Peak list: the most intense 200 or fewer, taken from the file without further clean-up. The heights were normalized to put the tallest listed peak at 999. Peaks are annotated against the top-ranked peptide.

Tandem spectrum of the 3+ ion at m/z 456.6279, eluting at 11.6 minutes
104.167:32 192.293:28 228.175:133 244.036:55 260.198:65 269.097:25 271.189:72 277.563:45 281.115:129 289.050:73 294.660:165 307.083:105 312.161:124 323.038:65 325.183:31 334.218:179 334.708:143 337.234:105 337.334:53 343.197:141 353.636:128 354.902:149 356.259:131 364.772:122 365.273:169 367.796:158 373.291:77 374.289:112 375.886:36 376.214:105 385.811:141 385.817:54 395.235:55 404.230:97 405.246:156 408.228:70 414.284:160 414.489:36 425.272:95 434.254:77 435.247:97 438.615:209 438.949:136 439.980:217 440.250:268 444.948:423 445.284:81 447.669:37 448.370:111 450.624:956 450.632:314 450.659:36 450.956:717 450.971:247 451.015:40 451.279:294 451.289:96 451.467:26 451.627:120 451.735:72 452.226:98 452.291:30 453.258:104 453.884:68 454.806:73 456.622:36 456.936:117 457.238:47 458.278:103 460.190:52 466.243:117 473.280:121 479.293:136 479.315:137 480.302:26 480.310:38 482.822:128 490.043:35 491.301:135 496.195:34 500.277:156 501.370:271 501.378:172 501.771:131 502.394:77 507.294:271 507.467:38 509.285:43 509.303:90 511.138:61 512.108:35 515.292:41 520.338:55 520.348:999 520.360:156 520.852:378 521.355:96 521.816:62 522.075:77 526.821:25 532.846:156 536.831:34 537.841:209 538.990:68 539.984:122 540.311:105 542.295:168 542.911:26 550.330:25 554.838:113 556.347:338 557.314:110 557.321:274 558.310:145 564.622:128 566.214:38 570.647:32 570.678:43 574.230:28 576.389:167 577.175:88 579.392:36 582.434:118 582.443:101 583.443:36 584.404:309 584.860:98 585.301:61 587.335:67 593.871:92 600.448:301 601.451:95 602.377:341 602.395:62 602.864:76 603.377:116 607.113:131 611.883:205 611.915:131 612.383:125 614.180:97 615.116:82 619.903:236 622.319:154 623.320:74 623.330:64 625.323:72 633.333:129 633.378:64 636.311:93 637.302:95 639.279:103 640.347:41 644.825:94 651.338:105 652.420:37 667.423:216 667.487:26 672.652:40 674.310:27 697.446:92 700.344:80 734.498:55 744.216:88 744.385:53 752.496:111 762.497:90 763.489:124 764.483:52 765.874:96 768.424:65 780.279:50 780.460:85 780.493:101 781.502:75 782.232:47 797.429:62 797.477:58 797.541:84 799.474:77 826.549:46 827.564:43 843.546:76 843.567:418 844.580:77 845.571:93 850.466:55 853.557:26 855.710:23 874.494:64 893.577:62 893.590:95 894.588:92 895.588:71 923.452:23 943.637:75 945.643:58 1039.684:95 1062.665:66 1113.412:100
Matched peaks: y2 = 260.20, y4 = 501.38, y5 = 600.45, y6++ = 364.77, y7 = 843.57, y9 = 1039.68, y9++ = 520.35, y10++ = 584.40, y11++ = 619.90, b7 = 768.42, b8++ = 434.25, b10++ = 554.84, y3-NH3 = 356.26, y7-NH3 = 826.55, b3-NH3 = 312.16, b4-H2O = 408.23, b5-H2O = 507.29, b6-H2O = 622.32, b8-NH3 = 850.47, b11-H2O++ = 602.38, b11-NH3++ = 602.86, precursor-H2O+++ = 450.62, precursor+++ = 456.62, int. VDK = 343.20, int. KPVD = 440.25, precursor-H2O+++ isotope = 450.96, y9++ isotope = 520.85, y9++ 2nd isotope = 521.36, y5 isotope = 601.45, b6-H2O isotope = 623.32
Proposed peptides:
- EAKPVDKVKLIK	99%
PTMs: none
Chemical formula: C63H114N16O17
Theoretical neutral mass: 1366.8548 Da
Mass error: +5.2 ppm
Matched intensity: 30%
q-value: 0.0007
From protein: Large ribosomal subunit protein bL12m (Mrpl12, Q9DB15)
Location: 139-150
Species: Mus musculus
Residues whose order the peaks leave open: P4-V5, K9-L10, I11-K12

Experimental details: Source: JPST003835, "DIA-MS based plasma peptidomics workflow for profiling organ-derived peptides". The sample derives from Mus musculus. Conditions of this sample: material: liver; extract: endogenous peptide extract. Digestion: none; peptides measured without protease treatment. Data acquired on timsTOF HT.